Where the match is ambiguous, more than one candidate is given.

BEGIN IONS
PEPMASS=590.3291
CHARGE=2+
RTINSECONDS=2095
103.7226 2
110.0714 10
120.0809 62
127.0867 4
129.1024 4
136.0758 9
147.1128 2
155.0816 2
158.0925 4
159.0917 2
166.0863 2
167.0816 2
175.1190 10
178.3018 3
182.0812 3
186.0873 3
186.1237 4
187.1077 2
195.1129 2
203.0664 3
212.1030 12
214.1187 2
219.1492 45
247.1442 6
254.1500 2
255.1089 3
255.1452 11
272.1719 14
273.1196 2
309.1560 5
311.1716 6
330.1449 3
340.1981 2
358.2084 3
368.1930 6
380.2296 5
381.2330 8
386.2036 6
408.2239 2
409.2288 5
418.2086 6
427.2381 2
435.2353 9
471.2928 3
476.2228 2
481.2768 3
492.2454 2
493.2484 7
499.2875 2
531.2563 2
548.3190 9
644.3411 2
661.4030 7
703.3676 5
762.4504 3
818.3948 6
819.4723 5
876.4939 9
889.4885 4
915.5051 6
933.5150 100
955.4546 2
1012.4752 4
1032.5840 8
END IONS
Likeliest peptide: FVGGGTLIYPR, near certain, 99%
Modified residues: none; Calculated monoisotopic mass: 1178.6448 Da; Precursor mass error: -1.0 ppm; Bond coverage: 10 of 10; Species: Scylla paramamosain; Stretches of unproven order: none
Ions assigned: 120.0809 Imm-F, 136.0758 Imm-Y, 158.0925 y1-NH3+, 175.1190 y1+, 214.1187 internal-VGG, 219.1492 a2+, 247.1442 b2+, 255.1452 y2-NH3+, 272.1719 y2+, 273.1196 internal-GGGT, 418.2086 b5+, 435.2353 y3+, 548.3190 y4+, 661.4030 y5+, 762.4504 y6+, 819.4723 y7+, 876.4939 y8+, 915.5051 y9-H2O+, 933.5150 y9+, 1032.5840 y10+

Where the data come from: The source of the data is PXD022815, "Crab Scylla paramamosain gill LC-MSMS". The sample was sourced from Scylla paramamosain. Protein cleavage by trypsin. Note that the data were acquired on Orbitrap Fusion Lumos with HCD fragmentation.